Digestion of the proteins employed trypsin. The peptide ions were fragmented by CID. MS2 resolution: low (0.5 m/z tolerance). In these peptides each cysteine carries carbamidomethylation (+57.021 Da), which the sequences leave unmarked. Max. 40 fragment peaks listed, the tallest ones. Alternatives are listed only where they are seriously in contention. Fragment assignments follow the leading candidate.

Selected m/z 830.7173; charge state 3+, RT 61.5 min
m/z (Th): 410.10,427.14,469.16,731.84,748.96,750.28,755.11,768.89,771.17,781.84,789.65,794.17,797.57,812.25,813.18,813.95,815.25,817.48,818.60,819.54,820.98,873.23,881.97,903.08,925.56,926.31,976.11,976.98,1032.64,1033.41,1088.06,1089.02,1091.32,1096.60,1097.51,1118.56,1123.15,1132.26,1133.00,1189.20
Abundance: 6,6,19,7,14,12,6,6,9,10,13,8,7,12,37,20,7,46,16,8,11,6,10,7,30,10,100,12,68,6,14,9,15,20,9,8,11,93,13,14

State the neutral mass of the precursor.
2489.130 Da, i.e. (m/z − 1.00728) × 3.

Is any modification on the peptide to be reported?
No modification to report.

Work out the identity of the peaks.
410.10  b4-17
427.14  b4
768.89  y12^2+
815.25  y6-18
817.48  y13^2+
881.97  y14^2+
903.08  b16^2+
925.56  y15^2+
976.11  y16^2+
1032.64  y17^2+
1091.32  b19^2+ or b10
1096.60  y18^2+
1123.15  y19-18^2+
1132.26  y19^2+
1189.20  y20^2+

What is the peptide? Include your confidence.
INAQLTSEPHYSQGMFNFDYK
ID confidence: almost certain